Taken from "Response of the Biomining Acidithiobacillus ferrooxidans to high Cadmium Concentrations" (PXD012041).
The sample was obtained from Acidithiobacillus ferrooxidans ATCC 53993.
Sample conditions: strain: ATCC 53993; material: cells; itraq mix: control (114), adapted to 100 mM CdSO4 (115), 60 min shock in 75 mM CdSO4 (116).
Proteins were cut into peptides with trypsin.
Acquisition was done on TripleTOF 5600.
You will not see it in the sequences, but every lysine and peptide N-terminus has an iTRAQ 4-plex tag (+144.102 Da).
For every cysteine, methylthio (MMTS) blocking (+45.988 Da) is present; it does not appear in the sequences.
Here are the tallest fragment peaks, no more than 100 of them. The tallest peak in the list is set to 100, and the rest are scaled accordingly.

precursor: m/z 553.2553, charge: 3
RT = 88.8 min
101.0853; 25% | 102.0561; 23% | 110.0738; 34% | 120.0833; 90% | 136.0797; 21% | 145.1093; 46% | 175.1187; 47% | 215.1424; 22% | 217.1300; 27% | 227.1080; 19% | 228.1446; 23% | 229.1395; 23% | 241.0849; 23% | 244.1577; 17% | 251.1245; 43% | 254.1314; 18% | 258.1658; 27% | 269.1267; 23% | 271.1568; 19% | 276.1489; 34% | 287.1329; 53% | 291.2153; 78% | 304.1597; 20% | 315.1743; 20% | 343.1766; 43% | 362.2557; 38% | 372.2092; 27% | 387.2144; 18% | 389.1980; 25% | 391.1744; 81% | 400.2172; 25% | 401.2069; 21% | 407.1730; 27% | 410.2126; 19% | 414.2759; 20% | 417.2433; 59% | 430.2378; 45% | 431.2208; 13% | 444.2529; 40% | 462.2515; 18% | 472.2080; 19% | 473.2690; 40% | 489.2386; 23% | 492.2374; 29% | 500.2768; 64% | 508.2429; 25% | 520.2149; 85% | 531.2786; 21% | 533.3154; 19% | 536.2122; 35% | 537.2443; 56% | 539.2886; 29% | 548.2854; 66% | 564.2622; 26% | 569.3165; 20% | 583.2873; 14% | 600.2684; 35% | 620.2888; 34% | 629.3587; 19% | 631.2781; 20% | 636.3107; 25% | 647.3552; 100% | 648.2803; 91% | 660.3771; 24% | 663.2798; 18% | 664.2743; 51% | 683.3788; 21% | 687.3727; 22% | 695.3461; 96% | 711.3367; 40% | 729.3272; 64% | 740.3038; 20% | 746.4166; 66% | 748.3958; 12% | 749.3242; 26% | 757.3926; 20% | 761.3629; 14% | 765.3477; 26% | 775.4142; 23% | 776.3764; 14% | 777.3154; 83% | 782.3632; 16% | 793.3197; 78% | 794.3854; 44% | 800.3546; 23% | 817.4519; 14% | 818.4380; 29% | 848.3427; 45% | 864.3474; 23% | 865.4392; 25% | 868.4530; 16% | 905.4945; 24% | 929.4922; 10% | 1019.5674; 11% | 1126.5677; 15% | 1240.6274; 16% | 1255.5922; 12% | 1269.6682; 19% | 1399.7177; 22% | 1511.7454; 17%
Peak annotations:
| m/z | ion |
|---|---|
| 175.1187 | y1 |
| 304.1597 | y2 |
| 417.2433 | y3 |
| 548.2854 | y4 |
| 695.3461 | y5 |
| 407.1730 | b2 |
| 536.2122 | b3 |
| 664.2743 | b4 |
| 793.3197 | b5 |
| 864.3474 | b6 |
| 287.1329 | y2-17 |
| 400.2172 | y3-17 |
| 389.1980 | y6-17(2+) |
| 489.2386 | y8-17(2+) |
| 800.3546 | b6-64 |
| 102.0561 | E immonium |
| 120.0833 | F immonium |
| 145.1093 | whole tag |
Candidates, best first:
  M[Oxidation]DEQEAVFMIER, 0.70
  MDEQEAVFM[Oxidation]IER, 0.30
The fragments leave the site open.
Species: Acidithiobacillus ferrooxidans
Neutral mass: 1656.744 Da